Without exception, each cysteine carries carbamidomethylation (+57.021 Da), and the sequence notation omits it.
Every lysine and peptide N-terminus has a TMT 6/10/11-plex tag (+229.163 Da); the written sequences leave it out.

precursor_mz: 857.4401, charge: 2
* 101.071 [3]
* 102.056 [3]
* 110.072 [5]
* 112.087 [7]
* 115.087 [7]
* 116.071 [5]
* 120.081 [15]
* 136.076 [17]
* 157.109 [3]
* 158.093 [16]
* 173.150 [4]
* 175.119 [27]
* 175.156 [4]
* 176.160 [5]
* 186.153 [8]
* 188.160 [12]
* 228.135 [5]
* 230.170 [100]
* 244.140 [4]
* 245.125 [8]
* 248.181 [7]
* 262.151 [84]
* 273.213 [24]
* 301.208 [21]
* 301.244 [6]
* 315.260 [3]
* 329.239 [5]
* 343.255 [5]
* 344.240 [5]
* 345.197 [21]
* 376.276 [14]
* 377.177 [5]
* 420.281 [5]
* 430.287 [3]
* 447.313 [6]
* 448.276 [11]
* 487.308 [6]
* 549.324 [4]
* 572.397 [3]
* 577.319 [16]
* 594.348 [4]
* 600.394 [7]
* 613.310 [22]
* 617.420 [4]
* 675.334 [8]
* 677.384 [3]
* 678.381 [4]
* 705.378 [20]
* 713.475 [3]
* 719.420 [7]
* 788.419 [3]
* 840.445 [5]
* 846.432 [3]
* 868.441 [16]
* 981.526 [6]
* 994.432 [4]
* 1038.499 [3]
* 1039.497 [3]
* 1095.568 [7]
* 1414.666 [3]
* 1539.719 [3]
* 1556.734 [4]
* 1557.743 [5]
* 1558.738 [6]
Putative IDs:
- AFEQYLNLEDSR (0.99)
PTMs: only the fixed ones
Precursor error: +4.9 ppm
Backbone bonds with an ion: 10 of 11
From protein: TBC1 domain family member 7 (Tbc1d7, Q9D0K0)
Precursor neutral mass: 1712.866 Da
Order taken from the database: L8-E9
Matched peaks:
- 101.071: imm(Q)
- 102.056: imm(E)
- 112.087: imm(R-NH3)
- 120.081: imm(F)
- 136.076: imm(Y)
- 157.109: y1-H2O
- 158.093: y1-NH3
- 175.119: y1
- 228.135: internal-LN
- 230.170: cleaved tag
- 244.140: y2-H2O
- 245.125: y2-NH3
- 262.151: y2
- 273.213: a1
- 301.208: b1
- 377.177: y3
- 420.281: a2
- 448.276: b2
- 549.324: a3
- 577.319: b3
- 677.384: a4
- 705.378: b4
- 840.445: a5
- 846.432: y7
- 868.441: b5
- 981.526: b6
- 1095.568: b7

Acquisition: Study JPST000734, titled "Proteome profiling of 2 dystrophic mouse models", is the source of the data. The biological source of the sample is Mus musculus. The sample: strain: C57BL/6 background; material: tibialis anterior muscle; health: mixed: healthy and Duchenne muscular dystrophy models; multiplexed genotypes: wild type, mdx, mdx52 (3 mice each); fraction: IEF fraction 24. For digestion, trypsin was used. How were the spectra acquired? On Q Exactive, using HCD.